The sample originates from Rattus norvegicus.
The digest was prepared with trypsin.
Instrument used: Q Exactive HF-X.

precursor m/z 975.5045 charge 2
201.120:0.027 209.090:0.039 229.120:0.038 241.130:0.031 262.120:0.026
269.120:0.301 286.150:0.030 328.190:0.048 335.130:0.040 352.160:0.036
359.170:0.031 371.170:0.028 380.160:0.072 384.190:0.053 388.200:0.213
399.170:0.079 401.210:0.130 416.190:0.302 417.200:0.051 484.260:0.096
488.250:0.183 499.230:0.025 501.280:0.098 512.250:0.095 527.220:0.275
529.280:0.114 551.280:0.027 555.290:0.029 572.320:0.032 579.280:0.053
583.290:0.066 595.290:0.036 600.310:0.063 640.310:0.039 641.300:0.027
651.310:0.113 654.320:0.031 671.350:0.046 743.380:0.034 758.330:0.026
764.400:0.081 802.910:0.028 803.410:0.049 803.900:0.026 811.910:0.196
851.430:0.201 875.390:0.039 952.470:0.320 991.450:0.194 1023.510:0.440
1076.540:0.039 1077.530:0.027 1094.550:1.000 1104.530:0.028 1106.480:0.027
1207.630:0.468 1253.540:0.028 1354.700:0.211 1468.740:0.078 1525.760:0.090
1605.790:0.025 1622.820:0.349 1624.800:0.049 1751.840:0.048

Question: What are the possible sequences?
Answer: VVEPGNFIAATSLYSPER, near certain

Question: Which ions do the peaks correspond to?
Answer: 401.210 [y3 +PER] | 488.250 [y4 +S] | 651.310 [y5 +Y] | 764.400 [y6 +L] | 851.430 [y7 +S] | 952.470 [y8 +T] | 1023.510 [y9 +A] | 512.250 [y9^2] | 1094.550 [y10 +A] | 1207.630 [y11 +I] | 1354.700 [y12 +F] | 1468.740 [y13 +N] | 1525.760 [y14 +G] | 1622.820 [y15 +P] | 811.910 [y15^2] | 1751.840 [y16 +E] | 328.190 [b3 +VVE] | 743.380 [b7] | 286.150 [y2-H2O] | 384.190 [y3-NH3] | 1076.540 [y10-H2O] | 1077.530 [y10-NH3] | 1605.790 [y15-NH3] | 802.910 [y15-H2O^2] | 803.410 [y15-NH3^2] | 579.280 [b6-NH3] | 229.120 [VE internal] | 262.120 [NF internal] | 416.190 [PGNF internal] | 529.280 [PGNFI internal] | 600.310 [PGNFIA internal]